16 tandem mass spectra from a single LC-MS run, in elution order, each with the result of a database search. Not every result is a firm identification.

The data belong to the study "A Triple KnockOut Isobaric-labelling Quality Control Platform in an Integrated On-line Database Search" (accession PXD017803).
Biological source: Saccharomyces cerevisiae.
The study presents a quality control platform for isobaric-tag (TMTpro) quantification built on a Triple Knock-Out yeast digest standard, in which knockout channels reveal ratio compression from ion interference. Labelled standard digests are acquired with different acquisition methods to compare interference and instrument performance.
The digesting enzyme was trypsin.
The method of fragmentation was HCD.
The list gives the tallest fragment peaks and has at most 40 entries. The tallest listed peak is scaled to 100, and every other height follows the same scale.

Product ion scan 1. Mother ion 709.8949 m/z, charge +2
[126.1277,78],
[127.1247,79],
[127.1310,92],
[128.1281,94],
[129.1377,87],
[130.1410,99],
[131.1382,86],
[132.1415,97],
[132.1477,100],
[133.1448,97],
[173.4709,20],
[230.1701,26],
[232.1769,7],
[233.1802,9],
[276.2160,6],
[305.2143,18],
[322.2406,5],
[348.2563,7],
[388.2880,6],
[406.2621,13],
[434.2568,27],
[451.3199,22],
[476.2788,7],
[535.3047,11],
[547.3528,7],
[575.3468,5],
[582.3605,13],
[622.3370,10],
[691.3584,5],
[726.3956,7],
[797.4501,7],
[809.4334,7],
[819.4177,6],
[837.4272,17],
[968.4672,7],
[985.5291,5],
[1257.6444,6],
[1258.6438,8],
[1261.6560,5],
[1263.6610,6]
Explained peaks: 451.3199: y1, 582.3605: y2, 797.4501: y4, 985.5291: y6, 434.2568: b1, 535.3047: b2, 622.3370: b3, 837.4272: b5, 968.4672: b6, 691.3584: b4-H2O, 819.4177: b5-H2O, 406.2621: a1, 809.4334: a5, 305.2143: whole tag
Peptide matches:
  [iTRAQ8plex]-ETSSQMK[iTRAQ8plex] - high, 90%
Calculated mass: 1417.7696 Da | Bonds covered: 5 of 6

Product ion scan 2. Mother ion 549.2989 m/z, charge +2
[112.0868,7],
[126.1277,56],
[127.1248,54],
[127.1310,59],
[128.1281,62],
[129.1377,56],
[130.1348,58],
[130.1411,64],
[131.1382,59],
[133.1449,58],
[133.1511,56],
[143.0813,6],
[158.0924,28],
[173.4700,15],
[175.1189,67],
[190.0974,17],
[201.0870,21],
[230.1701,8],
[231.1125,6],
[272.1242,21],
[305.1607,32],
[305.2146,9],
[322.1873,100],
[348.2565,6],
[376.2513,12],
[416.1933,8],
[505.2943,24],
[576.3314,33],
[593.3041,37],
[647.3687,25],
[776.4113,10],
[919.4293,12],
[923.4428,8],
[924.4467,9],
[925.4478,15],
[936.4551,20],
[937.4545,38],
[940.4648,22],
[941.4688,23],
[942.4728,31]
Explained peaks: 175.1189: y1, 322.1873: y2, 593.3041: y5, 376.2513: b1, 505.2943: b2, 576.3314: b3, 647.3687: b4, 776.4113: b5, 158.0924: y1-NH3, 305.1607: y2-NH3, 348.2565: a1, 272.1242: internal-EAA, 112.0868: imm. R-NH3, 305.2146: whole tag
Peptide matches:
  [iTRAQ8plex]-AEAAEFR - very high, 99%
Calculated mass: 1096.5820 Da | Bonds covered: 6 of 6

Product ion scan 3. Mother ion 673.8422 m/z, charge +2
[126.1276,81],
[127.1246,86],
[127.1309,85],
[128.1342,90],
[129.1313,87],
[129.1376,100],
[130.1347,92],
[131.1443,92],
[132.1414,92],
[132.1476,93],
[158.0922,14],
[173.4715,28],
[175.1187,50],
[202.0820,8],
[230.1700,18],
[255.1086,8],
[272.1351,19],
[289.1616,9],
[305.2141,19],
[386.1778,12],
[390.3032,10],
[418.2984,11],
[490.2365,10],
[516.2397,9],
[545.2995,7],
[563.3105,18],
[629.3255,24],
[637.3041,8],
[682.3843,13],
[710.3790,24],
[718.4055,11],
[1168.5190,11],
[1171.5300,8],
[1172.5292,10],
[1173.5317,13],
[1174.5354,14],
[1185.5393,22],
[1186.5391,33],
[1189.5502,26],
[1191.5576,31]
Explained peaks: 175.1187: y1, 289.1616: y2, 490.2365: y4, 637.3041: y5, 563.3105: b4, 710.3790: b5, 158.0922: y1-NH3, 272.1351: y2-NH3, 386.1778: y3-NH3, 545.2995: b4-H2O, 682.3843: a5, 305.2141: whole tag
Peptide matches:
  [iTRAQ8plex]-GGGSFFSNNR - high, 90%
Calculated mass: 1345.6682 Da | Bonds covered: 5 of 9

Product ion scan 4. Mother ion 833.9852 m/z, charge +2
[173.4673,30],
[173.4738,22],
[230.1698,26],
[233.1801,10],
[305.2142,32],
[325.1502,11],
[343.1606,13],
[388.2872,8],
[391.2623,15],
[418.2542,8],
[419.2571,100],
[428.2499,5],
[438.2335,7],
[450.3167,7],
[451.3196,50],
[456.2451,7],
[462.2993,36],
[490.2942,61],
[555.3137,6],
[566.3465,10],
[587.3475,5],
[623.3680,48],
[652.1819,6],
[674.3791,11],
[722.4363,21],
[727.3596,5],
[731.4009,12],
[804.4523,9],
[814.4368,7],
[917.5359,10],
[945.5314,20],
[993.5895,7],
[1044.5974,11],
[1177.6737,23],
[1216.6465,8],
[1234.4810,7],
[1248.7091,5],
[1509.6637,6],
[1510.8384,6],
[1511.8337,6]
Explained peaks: 451.3196: y1, 566.3465: y2, 623.3680: y3, 722.4363: y4, 993.5895: y7, 1177.6737: y9, 1248.7091: y10, 419.2571: b1, 490.2942: b2, 587.3475: b3, 674.3791: b4, 731.4009: b5, 945.5314: b7, 1044.5974: b8, 1216.6465: b10, 814.4368: b6-H2O, 391.2623: a1, 462.2993: a2, 917.5359: a7, 343.1606: internal-PSGT, 456.2451: internal-PSGTL, 555.3137: internal-PSGTLV, 305.2142: whole tag
Peptide matches:
  [iTRAQ8plex]-NAPSGTLVGDK[iTRAQ8plex] - very high, 99%
Calculated mass: 1665.9511 Da | Bonds covered: 9 of 10

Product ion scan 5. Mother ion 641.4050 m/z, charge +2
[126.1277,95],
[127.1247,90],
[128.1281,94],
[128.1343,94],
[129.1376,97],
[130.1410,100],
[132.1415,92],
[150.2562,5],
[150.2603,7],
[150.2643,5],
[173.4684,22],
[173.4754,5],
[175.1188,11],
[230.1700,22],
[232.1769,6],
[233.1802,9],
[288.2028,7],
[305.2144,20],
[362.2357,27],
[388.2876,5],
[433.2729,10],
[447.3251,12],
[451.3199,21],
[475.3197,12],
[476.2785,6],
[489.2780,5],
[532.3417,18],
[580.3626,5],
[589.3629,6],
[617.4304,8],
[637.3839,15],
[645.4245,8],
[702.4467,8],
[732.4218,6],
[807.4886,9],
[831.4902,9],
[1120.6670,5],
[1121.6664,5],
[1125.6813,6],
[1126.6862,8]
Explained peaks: 451.3199: y1, 580.3626: y2, 637.3839: y3, 807.4886: y5, 362.2357: b1, 475.3197: b2, 532.3417: b3, 645.4245: b4, 702.4467: b5, 831.4902: b6, 447.3251: a2, 617.4304: a4, 305.2144: whole tag
Peptide matches:
  [iTRAQ8plex]-GIGLGEK[iTRAQ8plex] - high, 90%
Calculated mass: 1280.7914 Da | Bonds covered: 6 of 6

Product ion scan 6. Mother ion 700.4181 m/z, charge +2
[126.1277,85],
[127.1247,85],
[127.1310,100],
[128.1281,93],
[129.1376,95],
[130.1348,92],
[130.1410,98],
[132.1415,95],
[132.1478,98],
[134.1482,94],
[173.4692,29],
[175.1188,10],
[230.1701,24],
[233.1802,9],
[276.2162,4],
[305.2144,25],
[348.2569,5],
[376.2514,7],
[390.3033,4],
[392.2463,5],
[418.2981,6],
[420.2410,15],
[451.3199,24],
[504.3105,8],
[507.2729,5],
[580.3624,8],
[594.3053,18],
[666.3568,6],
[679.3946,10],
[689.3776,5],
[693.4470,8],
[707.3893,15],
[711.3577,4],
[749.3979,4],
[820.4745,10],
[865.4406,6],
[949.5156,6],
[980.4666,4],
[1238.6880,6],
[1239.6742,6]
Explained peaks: 451.3199: y1, 580.3624: y2, 693.4470: y3, 420.2410: b1, 507.2729: b2, 594.3053: b3, 707.3893: b4, 820.4745: b5, 949.5156: b6, 689.3776: b4-H2O, 392.2463: a1, 679.3946: a4, 305.2144: whole tag
Peptide matches:
  [iTRAQ8plex]-DSSLLEK[iTRAQ8plex] - high, 90%
Calculated mass: 1398.8180 Da | Bonds covered: 6 of 6

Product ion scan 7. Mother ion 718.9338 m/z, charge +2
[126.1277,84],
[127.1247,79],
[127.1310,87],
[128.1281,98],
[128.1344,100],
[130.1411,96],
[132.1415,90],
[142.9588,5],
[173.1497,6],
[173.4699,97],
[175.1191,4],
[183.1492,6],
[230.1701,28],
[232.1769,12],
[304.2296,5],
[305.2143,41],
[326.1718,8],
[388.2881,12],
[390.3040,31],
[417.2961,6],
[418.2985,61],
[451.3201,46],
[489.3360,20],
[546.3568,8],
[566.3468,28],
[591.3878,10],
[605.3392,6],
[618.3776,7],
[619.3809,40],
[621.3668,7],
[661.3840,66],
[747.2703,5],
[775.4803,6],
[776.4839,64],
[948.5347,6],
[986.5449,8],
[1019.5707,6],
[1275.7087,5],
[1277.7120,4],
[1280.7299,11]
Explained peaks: 451.3201: y1, 566.3468: y2, 776.4839: y4, 948.5347: y6, 1019.5707: y7, 418.2985: b1, 489.3360: b2, 546.3568: b3, 661.3840: b4, 986.5449: b7, 390.3040: a1, 326.1718: internal-DPI, 305.2143: whole tag
Peptide matches:
  [iTRAQ8plex]-LAGDPIDK[iTRAQ8plex] - very high, 99%
Calculated mass: 1435.8496 Da | Bonds covered: 6 of 7

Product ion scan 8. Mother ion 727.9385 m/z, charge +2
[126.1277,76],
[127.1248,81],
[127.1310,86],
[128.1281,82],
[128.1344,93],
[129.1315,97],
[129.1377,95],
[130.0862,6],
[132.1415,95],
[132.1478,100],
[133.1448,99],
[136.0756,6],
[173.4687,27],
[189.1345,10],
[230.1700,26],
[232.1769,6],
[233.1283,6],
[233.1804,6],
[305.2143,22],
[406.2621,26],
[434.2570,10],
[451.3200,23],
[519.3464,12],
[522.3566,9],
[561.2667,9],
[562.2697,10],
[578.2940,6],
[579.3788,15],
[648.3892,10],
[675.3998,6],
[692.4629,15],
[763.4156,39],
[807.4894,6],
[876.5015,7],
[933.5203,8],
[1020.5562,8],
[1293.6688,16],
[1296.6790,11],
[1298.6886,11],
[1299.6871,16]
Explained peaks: 451.3200: y1, 522.3566: y2, 579.3788: y3, 692.4629: y4, 807.4894: y5, 406.2621: b1, 519.3464: b2, 648.3892: b3, 763.4156: b4, 876.5015: b5, 933.5203: b6, 305.2143: whole tag
Peptide matches:
  [iTRAQ8plex]-TLEDLGAK[iTRAQ8plex] - high, 90%
Calculated mass: 1453.8602 Da | Bonds covered: 7 of 7

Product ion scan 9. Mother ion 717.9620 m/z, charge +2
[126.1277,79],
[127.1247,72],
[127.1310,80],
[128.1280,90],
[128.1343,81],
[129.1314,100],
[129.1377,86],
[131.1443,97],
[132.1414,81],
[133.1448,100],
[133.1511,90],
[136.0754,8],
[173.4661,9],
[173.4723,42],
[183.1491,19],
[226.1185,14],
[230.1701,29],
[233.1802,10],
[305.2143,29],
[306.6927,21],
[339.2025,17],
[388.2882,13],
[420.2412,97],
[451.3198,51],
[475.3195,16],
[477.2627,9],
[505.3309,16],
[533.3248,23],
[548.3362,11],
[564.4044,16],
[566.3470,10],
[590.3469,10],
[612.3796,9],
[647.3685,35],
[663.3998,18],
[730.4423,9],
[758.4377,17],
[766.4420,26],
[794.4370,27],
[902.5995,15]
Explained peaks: 451.3198: y1, 564.4044: y2, 902.5995: y5, 420.2412: b1, 533.3248: b2, 758.4377: b4, 505.3309: a2, 730.4423: a4, 305.2143: whole tag
Peptide matches:
  [iTRAQ8plex]-DLPQILK[iTRAQ8plex] - low, 50%
  [iTRAQ8plex]-DLPQLIK[iTRAQ8plex] - low, 50%

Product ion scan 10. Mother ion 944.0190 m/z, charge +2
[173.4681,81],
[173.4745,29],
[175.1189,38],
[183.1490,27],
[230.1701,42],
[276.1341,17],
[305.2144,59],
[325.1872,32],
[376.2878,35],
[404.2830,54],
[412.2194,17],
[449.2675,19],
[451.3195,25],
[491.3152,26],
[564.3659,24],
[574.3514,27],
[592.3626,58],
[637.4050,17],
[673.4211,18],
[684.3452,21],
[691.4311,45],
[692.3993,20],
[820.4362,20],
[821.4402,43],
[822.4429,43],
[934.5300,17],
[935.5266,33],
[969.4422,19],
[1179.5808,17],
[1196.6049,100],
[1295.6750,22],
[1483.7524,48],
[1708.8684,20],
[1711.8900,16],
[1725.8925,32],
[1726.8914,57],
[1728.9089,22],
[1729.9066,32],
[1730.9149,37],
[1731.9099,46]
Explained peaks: 175.1189: y1, 684.3452: y5, 1196.6049: y10, 1295.6750: y11, 1483.7524: y13, 404.2830: b1, 491.3152: b2, 592.3626: b3, 691.4311: b4, 969.4422: y8-NH3, 1179.5808: y10-NH3, 574.3514: b3-H2O, 673.4211: b4-H2O, 376.2878: a1, 564.3659: a3, 276.1341: internal-FQ, 325.1872: internal-PIN, 412.2194: internal-PINS, 305.2144: whole tag
Peptide matches:
  [iTRAQ8plex]-VSTVPINSTSFQFR - high, 90%
Calculated mass: 1886.0205 Da | Bonds covered: 6 of 13

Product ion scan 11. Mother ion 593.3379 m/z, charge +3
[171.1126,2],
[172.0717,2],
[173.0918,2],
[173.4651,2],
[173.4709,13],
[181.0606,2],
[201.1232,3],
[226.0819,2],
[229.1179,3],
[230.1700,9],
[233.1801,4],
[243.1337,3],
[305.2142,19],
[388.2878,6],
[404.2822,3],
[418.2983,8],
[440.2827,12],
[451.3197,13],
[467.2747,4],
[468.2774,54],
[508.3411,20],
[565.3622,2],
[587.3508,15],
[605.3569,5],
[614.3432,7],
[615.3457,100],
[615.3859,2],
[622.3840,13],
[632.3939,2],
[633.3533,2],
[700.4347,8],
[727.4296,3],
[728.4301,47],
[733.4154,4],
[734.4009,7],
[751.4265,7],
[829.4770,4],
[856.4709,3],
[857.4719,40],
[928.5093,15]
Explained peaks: 451.3197: y1, 508.3411: y2, 622.3840: y3, 751.4265: y4, 468.2774: b1, 615.3457: b2, 728.4301: b3, 857.4719: b4, 928.5093: b5, 605.3569: y3-NH3, 733.4154: y4-H2O, 734.4009: y4-NH3, 440.2827: a1, 700.4347: a3, 829.4770: a4, 171.1126: internal-AV, 172.0717: internal-NG, 201.1232: internal-VE-CO, 229.1179: internal-VE, 243.1337: internal-IE, 305.2142: whole tag
Peptide matches:
  [iTRAQ8plex]-YFIEAVENGK[iTRAQ8plex] - very high, 99%
Calculated mass: 1776.9872 Da | Bonds covered: 9 of 9

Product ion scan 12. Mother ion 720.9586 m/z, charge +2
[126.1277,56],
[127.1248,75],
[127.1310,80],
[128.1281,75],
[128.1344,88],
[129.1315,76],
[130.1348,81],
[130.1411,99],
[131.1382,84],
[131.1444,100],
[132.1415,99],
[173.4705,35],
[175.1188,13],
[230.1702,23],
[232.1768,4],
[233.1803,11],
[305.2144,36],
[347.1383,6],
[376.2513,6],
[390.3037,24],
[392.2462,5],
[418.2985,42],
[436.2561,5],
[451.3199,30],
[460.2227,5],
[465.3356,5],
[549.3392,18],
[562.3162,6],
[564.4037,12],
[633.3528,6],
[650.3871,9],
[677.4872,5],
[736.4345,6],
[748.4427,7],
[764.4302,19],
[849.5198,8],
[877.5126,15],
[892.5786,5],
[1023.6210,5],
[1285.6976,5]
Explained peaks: 451.3199: y1, 564.4037: y2, 677.4872: y3, 892.5786: y5, 1023.6210: y6, 418.2985: b1, 549.3392: b2, 650.3871: b3, 764.4302: b4, 877.5126: b5, 390.3037: a1, 736.4345: a4, 849.5198: a5, 305.2144: whole tag
Peptide matches:
  [iTRAQ8plex]-IMTNLLK[iTRAQ8plex] - high, 90%
Calculated mass: 1439.8995 Da | Bonds covered: 6 of 6

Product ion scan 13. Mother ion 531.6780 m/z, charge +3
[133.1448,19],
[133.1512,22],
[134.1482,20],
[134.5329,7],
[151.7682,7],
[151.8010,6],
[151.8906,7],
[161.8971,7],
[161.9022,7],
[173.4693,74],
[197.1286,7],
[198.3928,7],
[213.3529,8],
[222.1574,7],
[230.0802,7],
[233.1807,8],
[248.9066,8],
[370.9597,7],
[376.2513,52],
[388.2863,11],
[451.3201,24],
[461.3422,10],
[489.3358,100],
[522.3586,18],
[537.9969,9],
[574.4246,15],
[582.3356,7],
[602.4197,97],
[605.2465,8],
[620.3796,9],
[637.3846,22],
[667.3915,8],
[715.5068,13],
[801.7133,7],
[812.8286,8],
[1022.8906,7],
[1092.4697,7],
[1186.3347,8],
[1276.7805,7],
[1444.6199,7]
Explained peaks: 451.3201: y1, 522.3586: y2, 637.3846: y3, 376.2513: b1, 489.3358: b2, 602.4197: b3, 715.5068: b4, 461.3422: a2, 574.4246: a3
Peptide matches:
  [iTRAQ8plex]-ALILQIDAK[iTRAQ8plex] - very high, 99%
Calculated mass: 1592.0123 Da | Bonds covered: 7 of 8

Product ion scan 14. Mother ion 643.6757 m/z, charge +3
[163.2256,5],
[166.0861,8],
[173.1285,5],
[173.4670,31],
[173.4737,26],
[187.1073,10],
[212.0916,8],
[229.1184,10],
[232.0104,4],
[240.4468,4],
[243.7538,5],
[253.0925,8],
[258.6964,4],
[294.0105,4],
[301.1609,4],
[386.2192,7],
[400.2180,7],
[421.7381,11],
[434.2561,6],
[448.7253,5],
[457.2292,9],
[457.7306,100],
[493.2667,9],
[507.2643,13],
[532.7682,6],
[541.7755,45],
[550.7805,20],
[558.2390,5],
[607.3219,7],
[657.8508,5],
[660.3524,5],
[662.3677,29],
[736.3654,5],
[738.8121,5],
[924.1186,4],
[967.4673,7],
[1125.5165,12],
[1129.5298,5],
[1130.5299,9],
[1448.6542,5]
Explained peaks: 434.2561: b1, 662.3677: b3, 400.2180: b4++, 457.7306: b5++, 507.2643: b6++, 550.7805: b7++, 607.3219: b8++, 736.3654: b10++, 229.1184: y2-NH3, 448.7253: b5-H2O++, 541.7755: b7-H2O++, 187.1073: internal-VS, 253.0925: internal-DH
Peptide matches:
  [iTRAQ8plex]-EIDHDVSLEEVINI - very high, 99%
Calculated mass: 1928.0045 Da | Bonds covered: 8 of 13

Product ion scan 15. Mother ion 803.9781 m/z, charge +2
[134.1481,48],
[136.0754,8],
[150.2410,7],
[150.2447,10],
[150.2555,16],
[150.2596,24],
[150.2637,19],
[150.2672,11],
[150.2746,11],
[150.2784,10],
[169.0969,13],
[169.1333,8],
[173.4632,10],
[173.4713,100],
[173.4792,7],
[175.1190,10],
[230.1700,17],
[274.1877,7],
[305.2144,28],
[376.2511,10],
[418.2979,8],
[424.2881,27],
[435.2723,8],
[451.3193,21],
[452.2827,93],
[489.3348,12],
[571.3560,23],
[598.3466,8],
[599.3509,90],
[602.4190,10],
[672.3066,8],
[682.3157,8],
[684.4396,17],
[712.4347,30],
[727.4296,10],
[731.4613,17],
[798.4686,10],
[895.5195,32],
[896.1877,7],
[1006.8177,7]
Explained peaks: 451.3193: y1, 727.4296: y3, 798.4686: y4, 895.5195: y5, 452.2827: b1, 599.3509: b2, 712.4347: b3, 424.2881: a1, 571.3560: a2, 684.4396: a3, 169.0969: internal-PA, 305.2144: whole tag
Peptide matches:
  [iTRAQ8plex]-FFIPAFEK[iTRAQ8plex] - very high, 99%
Calculated mass: 1605.9380 Da | Bonds covered: 6 of 7

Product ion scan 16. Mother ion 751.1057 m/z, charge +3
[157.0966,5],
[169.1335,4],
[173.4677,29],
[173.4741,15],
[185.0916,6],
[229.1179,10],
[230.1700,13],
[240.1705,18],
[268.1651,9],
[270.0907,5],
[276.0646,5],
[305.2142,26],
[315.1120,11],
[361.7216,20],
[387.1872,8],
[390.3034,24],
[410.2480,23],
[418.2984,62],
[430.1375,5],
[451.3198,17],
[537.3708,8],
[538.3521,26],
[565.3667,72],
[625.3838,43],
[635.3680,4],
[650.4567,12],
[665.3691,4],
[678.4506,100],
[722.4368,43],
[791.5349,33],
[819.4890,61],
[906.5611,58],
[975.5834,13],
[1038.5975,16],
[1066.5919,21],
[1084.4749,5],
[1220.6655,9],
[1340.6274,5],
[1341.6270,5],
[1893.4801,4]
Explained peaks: 451.3198: y1, 538.3521: y2, 625.3838: y3, 722.4368: y4, 361.7216: y4++, 819.4890: y5, 410.2480: y5++, 418.2984: b1, 565.3667: b2, 678.4506: b3, 791.5349: b4, 906.5611: b5, 1066.5919: b6, 1220.6655: b8, 390.3034: a1, 537.3708: a2, 650.4567: a3, 1038.5975: a6, 157.0966: internal-PS-CO, 185.0916: internal-PS, 229.1179: internal-ID, 268.1651: internal-PGI, 276.0646: internal-DC[Carbamidomethyl], 315.1120: internal-C[Carbamidomethyl]PG, 430.1375: internal-DC[Carbamidomethyl]PG, 305.2142: whole tag
Peptide matches:
  [iTRAQ8plex]-IFLIDC[Carbamidomethyl]PGIVPPSSK[iTRAQ8plex] - very high, 99%
Calculated mass: 2250.2907 Da | Bonds covered: 12 of 14